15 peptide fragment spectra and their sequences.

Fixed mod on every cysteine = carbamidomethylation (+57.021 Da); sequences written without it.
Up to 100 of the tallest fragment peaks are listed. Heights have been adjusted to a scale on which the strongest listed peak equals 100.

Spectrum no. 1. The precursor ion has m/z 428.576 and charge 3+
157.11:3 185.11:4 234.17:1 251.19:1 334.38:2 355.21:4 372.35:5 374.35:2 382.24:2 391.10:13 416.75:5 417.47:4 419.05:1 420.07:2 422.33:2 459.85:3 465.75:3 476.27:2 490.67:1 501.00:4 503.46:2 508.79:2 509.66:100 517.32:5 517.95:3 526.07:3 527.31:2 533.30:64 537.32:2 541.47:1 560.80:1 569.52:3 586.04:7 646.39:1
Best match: LHRPGSVGFVSK (prob. 0.90)
PTMs: none
Formula: C58H94N18O15
Calculated mass: 1282.7146 Da
Peak annotations: 374.35 = b7++, 391.10 = y8++ or y11+++, 526.07 = b10++, 533.30 = a5, 569.52 = b11++, 586.04 = y11++

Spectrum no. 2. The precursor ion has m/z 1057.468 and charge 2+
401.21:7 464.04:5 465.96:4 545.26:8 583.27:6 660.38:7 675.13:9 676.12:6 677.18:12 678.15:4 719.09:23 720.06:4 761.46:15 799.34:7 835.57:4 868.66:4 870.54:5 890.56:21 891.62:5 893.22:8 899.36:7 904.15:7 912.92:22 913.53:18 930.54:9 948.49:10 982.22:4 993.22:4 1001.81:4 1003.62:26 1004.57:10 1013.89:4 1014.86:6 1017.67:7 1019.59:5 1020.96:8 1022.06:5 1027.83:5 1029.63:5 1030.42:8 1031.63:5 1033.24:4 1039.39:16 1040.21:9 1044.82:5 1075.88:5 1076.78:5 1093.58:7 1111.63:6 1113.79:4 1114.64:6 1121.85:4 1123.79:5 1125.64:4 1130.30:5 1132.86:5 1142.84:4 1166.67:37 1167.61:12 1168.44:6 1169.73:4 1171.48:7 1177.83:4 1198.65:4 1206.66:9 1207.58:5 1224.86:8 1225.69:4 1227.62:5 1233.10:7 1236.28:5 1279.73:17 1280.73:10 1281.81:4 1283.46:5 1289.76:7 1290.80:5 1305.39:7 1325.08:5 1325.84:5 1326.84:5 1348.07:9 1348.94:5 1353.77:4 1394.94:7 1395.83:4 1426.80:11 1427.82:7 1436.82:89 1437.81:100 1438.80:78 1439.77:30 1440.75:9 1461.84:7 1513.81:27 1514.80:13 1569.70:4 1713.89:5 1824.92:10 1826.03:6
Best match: ECPDVSFLYLETDGSPER (prob. 0.99)
PTMs: only the fixed ones
Formula: C91H136N22O34S
Calculated mass: 2112.9310 Da
Peak annotations: 401.21 = y3, 545.26 = y5, 583.27 = b5-H2O, 761.46 = y7, 835.57 = b7, 890.56 = y8, 891.62 = y8 iso1, 912.92 = y16++, 930.54 = b8-H2O, 948.49 = b8, 1003.62 = y9, 1004.57 = y9 iso1, 1093.58 = b9-H2O, 1111.63 = b9, 1166.67 = y10, 1167.61 = y10 iso1, 1206.66 = b10-H2O, 1207.58 = b10-H2O iso1, 1279.73 = y11, 1280.73 = y11 iso1, 1353.77 = b11, 1426.80 = y12, 1427.82 = y12 iso1, 1436.82 = b12-H2O, 1513.81 = y13, 1514.80 = y13 iso1, 1569.70 = b13, 1713.89 = b15, 1824.92 = y16, 1826.03 = y16 iso1

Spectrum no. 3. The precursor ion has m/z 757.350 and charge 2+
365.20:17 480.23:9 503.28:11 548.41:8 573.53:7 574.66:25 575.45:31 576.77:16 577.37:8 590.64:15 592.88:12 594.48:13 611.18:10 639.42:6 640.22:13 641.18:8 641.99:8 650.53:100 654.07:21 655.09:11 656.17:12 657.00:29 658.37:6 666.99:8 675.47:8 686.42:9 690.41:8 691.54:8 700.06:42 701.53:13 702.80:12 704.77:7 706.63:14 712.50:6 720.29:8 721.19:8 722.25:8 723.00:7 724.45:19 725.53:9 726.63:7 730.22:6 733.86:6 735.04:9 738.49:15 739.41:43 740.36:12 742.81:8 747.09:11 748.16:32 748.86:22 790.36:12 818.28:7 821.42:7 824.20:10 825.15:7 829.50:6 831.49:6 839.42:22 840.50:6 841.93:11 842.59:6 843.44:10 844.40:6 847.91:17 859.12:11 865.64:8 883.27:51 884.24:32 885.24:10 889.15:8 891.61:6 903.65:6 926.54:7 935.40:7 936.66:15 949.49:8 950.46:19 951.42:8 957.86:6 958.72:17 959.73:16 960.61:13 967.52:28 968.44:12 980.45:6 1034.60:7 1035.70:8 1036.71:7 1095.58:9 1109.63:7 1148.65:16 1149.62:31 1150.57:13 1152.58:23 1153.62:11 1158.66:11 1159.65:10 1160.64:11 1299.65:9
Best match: DVFGKQDLMDSMK (prob. 0.99)
PTMs: none
Formula: C64H104N16O22S2
Calculated mass: 1512.6953 Da
Peak annotations: 365.20 = y3, 480.23 = y4, 548.41 = y9++, 575.45 = b10++, 611.18 = y5, 650.53 = y11++, 658.37 = b6-NH3, 675.47 = b6, 700.06 = y12++, 724.45 = y6, 725.53 = y6 iso1, 748.16 = precursor-H2O++, 790.36 = b7, 821.42 = y7-H2O, 839.42 = y7, 840.50 = y7 iso1, 903.65 = b8, 949.49 = y8-H2O, 950.46 = y8-NH3, 951.42 = y8-NH3 iso1, 967.52 = y8, 968.44 = y8 iso1, 1034.60 = b9, 1095.58 = y9, 1149.62 = b10, 1150.57 = b10 iso1, 1152.58 = y10, 1153.62 = y10 iso1, 1299.65 = y11

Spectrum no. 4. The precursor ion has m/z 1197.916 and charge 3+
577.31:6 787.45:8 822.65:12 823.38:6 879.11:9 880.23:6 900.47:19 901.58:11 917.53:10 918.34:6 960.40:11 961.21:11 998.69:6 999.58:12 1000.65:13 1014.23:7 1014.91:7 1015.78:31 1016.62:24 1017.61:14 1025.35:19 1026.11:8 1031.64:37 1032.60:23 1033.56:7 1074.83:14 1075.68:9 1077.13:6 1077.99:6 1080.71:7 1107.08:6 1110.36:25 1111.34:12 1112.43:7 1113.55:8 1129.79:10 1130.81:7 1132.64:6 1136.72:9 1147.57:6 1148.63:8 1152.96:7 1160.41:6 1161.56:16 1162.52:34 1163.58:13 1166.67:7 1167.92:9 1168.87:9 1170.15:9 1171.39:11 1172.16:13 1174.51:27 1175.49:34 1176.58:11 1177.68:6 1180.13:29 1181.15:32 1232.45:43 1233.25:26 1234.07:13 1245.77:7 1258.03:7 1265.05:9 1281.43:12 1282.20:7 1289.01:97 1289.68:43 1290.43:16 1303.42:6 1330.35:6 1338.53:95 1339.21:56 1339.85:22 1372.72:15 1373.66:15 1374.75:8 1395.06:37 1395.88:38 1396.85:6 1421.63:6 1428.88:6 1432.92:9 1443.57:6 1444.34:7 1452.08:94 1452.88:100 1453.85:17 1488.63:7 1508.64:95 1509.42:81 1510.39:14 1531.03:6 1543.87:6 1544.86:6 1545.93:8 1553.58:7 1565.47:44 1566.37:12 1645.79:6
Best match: GYDQLLNLVIDEAVEYLRDPEDPLTVTDETR (prob. 0.99)
PTMs: none
Formula: C157H247N39O57
Calculated mass: 3590.7628 Da
Peak annotations: 577.31 = b5, 787.45 = b7-NH3, 822.65 = y14++, 879.11 = y15++, 900.47 = b8-NH3, 901.58 = b8-NH3 iso1, 917.53 = b8, 918.34 = b8 iso1, 960.40 = y16++, 999.58 = b9-NH3, 1025.35 = y17++, 1031.64 = y9, 1032.60 = y9 iso1, 1074.83 = y18++, 1110.36 = y19++ or b19++, 1129.79 = b10, 1130.81 = b10 iso1, 1174.51 = y20++, 1232.45 = y21++, 1281.43 = b22++, 1289.01 = y22++, 1338.53 = y23++, 1372.72 = y12, 1395.06 = y24++, 1452.08 = y25++, 1508.64 = y26++, 1543.87 = b14, 1544.86 = b14 iso1

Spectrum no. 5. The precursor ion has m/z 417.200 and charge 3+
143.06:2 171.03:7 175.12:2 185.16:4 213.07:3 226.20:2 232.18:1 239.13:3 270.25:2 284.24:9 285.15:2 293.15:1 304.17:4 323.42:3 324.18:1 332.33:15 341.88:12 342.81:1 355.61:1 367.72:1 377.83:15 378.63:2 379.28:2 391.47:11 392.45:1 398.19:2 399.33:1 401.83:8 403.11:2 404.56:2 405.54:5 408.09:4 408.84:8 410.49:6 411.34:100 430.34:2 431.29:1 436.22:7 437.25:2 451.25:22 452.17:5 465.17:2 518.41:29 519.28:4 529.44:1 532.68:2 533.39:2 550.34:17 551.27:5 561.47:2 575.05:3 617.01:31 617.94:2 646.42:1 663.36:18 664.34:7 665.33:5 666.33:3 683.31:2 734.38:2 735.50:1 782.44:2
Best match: QGYVHDVFER (prob. 0.99)
PTMs: none
Formula: C56H80N16O17
Calculated mass: 1248.5887 Da
Peak annotations: 284.24 = b5-H2O++, 304.17 = y2, 341.88 = b6-H2O++, 391.47 = b7-H2O++, 401.83 = y6++, 411.34 = precursor-H2O+++, 451.25 = y3, 452.17 = y3 iso1, 532.68 = y8++, 550.34 = y4, 551.27 = y4 iso1, 561.47 = y9++

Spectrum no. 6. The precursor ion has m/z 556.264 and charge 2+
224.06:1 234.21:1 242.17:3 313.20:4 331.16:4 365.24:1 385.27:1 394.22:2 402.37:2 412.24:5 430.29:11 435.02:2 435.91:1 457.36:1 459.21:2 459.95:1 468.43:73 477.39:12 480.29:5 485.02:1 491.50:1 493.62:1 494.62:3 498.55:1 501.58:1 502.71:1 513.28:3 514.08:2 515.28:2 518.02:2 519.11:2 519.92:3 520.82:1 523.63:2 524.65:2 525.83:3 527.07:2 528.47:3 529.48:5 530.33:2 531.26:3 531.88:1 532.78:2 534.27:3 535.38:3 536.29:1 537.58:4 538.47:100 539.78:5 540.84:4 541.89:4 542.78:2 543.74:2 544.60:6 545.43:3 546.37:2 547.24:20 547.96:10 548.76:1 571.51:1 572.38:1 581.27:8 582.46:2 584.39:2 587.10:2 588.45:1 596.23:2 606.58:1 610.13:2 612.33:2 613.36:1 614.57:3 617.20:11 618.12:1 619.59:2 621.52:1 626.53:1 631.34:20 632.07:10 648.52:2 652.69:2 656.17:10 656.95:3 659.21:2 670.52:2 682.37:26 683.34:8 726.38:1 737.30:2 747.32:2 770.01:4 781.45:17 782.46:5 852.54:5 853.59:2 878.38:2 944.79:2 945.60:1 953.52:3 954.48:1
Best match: ASTAVTTDMSK (prob. 0.99)
PTMs: none
Formula: C44H78N12O19S
Calculated mass: 1110.5227 Da
Peak annotations: 242.17 = b3-H2O, 313.20 = b4-H2O, 331.16 = b4, 412.24 = b5-H2O, 430.29 = b5, 468.43 = y9-H2O++, 477.39 = y9++, 480.29 = y4, 513.28 = b6-H2O, 531.26 = b6, 547.24 = precursor-H2O++, 581.27 = y5, 582.46 = y5 iso1, 682.37 = y6, 683.34 = y6 iso1, 747.32 = b8, 781.45 = y7, 782.46 = y7 iso1, 852.54 = y8, 853.59 = y8 iso1, 953.52 = y9, 954.48 = y9 iso1

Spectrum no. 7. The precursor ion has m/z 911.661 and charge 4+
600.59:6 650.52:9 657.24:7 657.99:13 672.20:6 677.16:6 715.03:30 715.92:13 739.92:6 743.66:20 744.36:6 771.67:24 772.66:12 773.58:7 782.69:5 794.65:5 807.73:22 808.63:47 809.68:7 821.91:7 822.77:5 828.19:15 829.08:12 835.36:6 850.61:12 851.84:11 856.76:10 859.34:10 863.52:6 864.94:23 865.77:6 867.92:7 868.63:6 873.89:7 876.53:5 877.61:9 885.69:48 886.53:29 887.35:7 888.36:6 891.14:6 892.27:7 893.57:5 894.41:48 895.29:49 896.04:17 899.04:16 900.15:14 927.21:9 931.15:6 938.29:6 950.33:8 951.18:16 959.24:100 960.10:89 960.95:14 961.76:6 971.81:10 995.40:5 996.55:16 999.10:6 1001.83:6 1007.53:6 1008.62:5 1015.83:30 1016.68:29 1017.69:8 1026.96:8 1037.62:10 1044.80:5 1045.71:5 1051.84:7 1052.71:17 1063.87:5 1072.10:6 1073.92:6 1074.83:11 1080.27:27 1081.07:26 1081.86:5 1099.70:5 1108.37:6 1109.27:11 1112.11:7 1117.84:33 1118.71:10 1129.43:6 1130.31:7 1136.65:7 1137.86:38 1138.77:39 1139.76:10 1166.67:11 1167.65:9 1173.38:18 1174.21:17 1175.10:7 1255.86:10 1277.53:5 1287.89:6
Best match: MYIQDKVEEYADEIFDLLDNGAHM[Oxidation]YFCGLK (prob. 0.90)
PTMs: oxidation on M24
Formula: C163H239N37O52S3
Calculated mass: 3642.6357 Da
Peak annotations: 650.52 = b10++, 715.03 = y12++, 743.66 = b12++, 885.69 = y15++, 959.24 = y16++, 1007.53 = b8, 1015.83 = y17++, 1080.27 = y18++, 1136.65 = b9, 1137.86 = y19++, 1173.38 = y20++

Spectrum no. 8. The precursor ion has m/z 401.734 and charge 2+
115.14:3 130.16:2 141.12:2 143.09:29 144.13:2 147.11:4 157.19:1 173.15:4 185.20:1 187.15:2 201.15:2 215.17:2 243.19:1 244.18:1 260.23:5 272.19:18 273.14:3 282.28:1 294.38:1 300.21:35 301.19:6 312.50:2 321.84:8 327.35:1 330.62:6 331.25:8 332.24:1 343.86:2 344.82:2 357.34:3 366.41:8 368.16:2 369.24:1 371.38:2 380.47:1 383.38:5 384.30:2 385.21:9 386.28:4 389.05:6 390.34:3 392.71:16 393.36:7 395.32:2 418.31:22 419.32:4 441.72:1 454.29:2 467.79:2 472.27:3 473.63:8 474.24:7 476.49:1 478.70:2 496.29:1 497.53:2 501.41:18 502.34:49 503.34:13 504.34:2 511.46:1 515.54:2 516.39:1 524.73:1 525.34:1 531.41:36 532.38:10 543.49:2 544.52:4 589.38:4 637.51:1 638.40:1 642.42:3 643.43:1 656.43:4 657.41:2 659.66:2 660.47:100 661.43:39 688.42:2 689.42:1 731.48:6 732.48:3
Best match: AAELSALK (prob. 0.99)
PTMs: none
Formula: C35H63N9O12
Calculated mass: 801.4596 Da
Peak annotations: 115.14 = a2, 143.09 = b2, 147.11 = y1, 260.23 = y2, 272.19 = b3, 331.25 = y3, 366.41 = y7++, 385.21 = b4, 392.71 = precursor-H2O++, 418.31 = y4, 419.32 = y4 iso1, 454.29 = b5-H2O, 472.27 = b5, 531.41 = y5, 532.38 = y5 iso1, 642.42 = y6-H2O, 656.43 = b7, 657.41 = b7 iso1, 660.47 = y6, 661.43 = y6 iso1, 731.48 = y7, 732.48 = y7 iso1

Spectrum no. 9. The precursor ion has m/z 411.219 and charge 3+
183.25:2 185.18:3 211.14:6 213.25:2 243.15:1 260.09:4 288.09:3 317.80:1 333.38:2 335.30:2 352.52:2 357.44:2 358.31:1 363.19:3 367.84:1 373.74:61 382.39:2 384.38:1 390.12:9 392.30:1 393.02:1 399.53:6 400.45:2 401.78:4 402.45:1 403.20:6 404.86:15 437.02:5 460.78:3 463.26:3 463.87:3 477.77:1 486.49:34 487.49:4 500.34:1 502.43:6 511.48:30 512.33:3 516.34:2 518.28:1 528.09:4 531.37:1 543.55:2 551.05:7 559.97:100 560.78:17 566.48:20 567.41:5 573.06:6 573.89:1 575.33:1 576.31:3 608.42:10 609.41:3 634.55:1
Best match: IPTIAAM[Oxidation]AYHK (prob. 0.98)
PTMs: oxidation on M7
Formula: C56H90N14O15S
Calculated mass: 1230.6431 Da
Peak annotations: 183.25 = a2, 211.14 = b2, 373.74 = y10+++, 460.78 = y8++, 511.48 = y9++, 559.97 = y10++

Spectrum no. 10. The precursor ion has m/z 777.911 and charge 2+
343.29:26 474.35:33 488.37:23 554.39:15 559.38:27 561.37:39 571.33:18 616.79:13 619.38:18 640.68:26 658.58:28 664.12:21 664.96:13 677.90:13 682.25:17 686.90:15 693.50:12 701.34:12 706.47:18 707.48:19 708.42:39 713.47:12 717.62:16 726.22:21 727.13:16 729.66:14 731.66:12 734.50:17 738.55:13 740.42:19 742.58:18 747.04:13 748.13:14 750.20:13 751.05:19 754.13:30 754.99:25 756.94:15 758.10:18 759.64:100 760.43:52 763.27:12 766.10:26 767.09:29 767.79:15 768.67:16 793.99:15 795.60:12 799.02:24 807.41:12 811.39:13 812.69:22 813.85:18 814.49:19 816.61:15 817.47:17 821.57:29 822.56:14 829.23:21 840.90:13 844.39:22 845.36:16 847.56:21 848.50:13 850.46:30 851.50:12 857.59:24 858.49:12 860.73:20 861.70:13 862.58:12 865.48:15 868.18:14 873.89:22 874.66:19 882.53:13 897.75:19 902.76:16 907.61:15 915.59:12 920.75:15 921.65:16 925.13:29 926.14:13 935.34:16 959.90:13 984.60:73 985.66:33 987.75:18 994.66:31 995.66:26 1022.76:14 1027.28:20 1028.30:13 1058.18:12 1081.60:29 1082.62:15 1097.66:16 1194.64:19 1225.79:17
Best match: SLEQIYLFSMPVK (prob. 0.99)
PTMs: none
Formula: C73H115N15O20S
Calculated mass: 1553.8164 Da
Peak annotations: 343.29 = y3, 474.35 = y4, 554.39 = b5-NH3, 561.37 = y5, 571.33 = b5, 708.42 = y6, 734.50 = b6 or y12++, 821.57 = y7, 822.56 = y7 iso1, 847.56 = b7, 848.50 = b7 iso1, 984.60 = y8, 985.66 = y8 iso1, 994.66 = b8, 1081.60 = b9, 1082.62 = b9 iso1, 1097.66 = y9, 1194.64 = b10-H2O, 1225.79 = y10

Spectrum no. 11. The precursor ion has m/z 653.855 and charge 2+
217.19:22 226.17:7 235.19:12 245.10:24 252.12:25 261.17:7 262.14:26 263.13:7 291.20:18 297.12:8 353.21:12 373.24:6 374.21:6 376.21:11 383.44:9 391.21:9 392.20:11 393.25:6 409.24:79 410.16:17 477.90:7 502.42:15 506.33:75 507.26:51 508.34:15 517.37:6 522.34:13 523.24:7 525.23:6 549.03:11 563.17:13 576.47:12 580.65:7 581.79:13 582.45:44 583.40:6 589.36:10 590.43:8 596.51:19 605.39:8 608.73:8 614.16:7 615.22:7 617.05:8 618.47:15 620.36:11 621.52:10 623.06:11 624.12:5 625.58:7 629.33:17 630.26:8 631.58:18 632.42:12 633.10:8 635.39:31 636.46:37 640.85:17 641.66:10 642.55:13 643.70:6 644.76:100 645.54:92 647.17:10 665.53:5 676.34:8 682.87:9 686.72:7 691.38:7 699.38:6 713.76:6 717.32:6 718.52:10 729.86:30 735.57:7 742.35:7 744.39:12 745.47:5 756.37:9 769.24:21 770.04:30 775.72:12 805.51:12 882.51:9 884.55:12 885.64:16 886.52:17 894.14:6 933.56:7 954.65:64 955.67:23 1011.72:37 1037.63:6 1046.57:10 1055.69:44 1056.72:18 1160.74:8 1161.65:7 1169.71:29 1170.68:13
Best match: HNTPLLEQLNK (prob. 0.99)
PTMs: none
Formula: C57H95N17O18
Calculated mass: 1305.7041 Da
Peak annotations: 235.19 = b2-NH3, 252.12 = b2, 261.17 = y2, 353.21 = b3, 374.21 = y3, 477.90 = y8++, 502.42 = y4, 644.76 = precursor-H2O++, 676.34 = b6, 744.39 = y6, 745.47 = y6 iso1, 805.51 = b7, 933.56 = b8, 954.65 = y8, 955.67 = y8 iso1, 1037.63 = y9-H2O, 1046.57 = b9, 1055.69 = y9, 1056.72 = y9 iso1, 1160.74 = b10, 1169.71 = y10, 1170.68 = y10 iso1

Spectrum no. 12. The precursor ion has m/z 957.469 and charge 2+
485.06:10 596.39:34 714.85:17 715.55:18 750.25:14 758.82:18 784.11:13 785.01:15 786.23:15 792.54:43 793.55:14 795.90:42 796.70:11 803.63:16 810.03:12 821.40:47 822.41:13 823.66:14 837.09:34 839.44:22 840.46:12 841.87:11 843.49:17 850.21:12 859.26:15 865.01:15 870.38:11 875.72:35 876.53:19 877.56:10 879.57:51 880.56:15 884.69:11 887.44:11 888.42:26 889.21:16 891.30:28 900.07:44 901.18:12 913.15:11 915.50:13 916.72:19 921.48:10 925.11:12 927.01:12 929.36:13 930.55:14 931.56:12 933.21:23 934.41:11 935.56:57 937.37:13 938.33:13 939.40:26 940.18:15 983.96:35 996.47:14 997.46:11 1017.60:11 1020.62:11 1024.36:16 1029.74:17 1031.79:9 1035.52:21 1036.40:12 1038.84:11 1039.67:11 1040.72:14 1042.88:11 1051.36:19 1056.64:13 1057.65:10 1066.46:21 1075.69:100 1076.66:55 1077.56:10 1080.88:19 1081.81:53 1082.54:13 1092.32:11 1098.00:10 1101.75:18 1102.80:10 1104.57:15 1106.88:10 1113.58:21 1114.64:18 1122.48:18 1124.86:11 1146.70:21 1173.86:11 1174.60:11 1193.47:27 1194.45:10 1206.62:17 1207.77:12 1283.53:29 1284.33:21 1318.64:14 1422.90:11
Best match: EGASFM[Oxidation]EAPVSPVGPVRAP (prob. 0.90)
PTMs: oxidation on M6
Formula: C84H132N22O27S
Calculated mass: 1912.9353 Da
Peak annotations: 596.39 = y6, 750.25 = b7-H2O, 792.54 = y8, 793.55 = y8 iso1, 821.40 = b8-H2O, 822.41 = b8-H2O iso1, 839.44 = b8, 840.46 = b8 iso1, 879.57 = y9, 880.56 = y9 iso1, 900.07 = b18++, 1035.52 = b10, 1036.40 = b10 iso1, 1075.69 = y11, 1076.66 = y11 iso1, 1104.57 = b11-H2O, 1122.48 = b11, 1146.70 = y12, 1318.64 = b13, 1422.90 = y14

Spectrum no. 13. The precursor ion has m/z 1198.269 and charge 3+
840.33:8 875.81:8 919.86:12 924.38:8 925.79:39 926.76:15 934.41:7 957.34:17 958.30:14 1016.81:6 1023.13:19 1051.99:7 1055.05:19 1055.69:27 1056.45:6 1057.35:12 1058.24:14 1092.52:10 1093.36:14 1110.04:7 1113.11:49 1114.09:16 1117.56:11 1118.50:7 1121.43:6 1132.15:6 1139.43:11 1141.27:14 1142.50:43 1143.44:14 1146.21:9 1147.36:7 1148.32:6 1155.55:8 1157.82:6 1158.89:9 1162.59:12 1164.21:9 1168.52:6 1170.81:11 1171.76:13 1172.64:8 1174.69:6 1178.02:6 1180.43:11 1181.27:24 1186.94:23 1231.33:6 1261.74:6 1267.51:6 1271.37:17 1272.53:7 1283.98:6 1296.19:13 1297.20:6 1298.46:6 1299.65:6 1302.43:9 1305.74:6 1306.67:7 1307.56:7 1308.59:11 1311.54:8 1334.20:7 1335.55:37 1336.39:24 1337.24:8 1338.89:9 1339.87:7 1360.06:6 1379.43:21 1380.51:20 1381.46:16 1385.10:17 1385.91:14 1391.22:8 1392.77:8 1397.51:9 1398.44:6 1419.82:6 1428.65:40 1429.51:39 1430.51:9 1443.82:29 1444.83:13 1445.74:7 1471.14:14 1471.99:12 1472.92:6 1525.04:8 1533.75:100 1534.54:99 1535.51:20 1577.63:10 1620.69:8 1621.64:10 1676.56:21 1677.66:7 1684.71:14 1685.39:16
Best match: QPQSSPLSVEEQVASLYAGTNGYLDKLEVSQVR (prob. 0.90)
PTMs: none
Formula: C156H250N42O55
Calculated mass: 3591.8057 Da
Peak annotations: 924.38 = b9, 957.34 = y17++, 1057.35 = y19++, 1092.52 = y20++, 1142.50 = y21++, 1335.55 = y24++, 1385.10 = y25++, 1428.65 = y26++, 1533.75 = y28++, 1620.69 = y30++, 1684.71 = y31++

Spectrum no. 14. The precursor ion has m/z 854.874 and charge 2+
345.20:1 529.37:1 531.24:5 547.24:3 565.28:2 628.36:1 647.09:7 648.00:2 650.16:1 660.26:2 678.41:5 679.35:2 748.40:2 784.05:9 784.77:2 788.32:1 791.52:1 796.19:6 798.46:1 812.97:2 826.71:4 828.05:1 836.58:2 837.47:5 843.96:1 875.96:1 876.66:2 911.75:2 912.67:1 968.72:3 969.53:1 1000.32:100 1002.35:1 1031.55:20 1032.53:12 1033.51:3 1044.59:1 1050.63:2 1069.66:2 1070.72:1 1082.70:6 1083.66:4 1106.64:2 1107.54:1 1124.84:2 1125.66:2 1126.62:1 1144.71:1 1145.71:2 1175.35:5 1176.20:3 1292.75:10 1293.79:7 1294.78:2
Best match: CSAMDIPADTNMNLR (prob. 0.90)
PTMs: only the fixed ones
Formula: C67H113N21O25S3
Calculated mass: 1707.7379 Da
Peak annotations: 547.24 = b5-H2O, 647.09 = y5, 648.00 = y5 iso1, 660.26 = b6-H2O, 678.41 = b6, 679.35 = b6 iso1, 1031.55 = y9, 1032.53 = y9 iso1

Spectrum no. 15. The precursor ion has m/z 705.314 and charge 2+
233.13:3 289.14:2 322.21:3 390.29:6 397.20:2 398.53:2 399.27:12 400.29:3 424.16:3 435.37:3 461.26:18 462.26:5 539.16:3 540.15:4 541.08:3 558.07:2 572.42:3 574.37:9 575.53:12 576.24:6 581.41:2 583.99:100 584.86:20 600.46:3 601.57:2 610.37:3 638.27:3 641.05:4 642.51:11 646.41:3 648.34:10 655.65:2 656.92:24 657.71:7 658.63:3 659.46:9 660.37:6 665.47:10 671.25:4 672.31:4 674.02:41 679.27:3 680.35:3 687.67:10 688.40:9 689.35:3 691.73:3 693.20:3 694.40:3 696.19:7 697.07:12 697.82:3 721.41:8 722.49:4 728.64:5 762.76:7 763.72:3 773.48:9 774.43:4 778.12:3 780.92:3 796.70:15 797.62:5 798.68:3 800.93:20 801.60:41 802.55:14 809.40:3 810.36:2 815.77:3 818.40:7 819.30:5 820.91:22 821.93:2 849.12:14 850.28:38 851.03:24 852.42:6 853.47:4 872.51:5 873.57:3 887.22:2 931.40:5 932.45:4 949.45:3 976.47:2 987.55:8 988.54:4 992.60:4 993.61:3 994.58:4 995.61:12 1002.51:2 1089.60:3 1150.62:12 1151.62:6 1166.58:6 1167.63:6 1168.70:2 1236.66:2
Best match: ENPGCMFIATNR (prob. 0.99)
PTMs: only the fixed ones
Formula: C58H92N18O19S2
Calculated mass: 1408.6228 Da
Peak annotations: 289.14 = y2, 390.29 = y3, 461.26 = y4, 462.26 = y4 iso1, 540.15 = b5-H2O, 558.07 = b5, 574.37 = y5, 583.99 = y10++, 671.25 = b6-H2O, 721.41 = y6, 722.49 = y6 iso1, 852.42 = y7, 931.40 = b8-H2O, 949.45 = b8, 1002.51 = b9-H2O, 1166.58 = y10, 1167.63 = y10 iso1

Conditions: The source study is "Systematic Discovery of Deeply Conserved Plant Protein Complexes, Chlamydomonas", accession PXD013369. Species of origin: Chlamydomonas reinhardtii. Sample details: run type: fraction series; strain: UTEX 2337 (cell wall-less); material: whole cells; extract: nuclear extract (CelLytic PN kit); method: size exclusion fractionation (BioSep-SEC-s4000), Orbitrap Fusion; fraction: 34. Digestion of the proteins employed trypsin. Expect fragment mass errors of up to 0.5 m/z.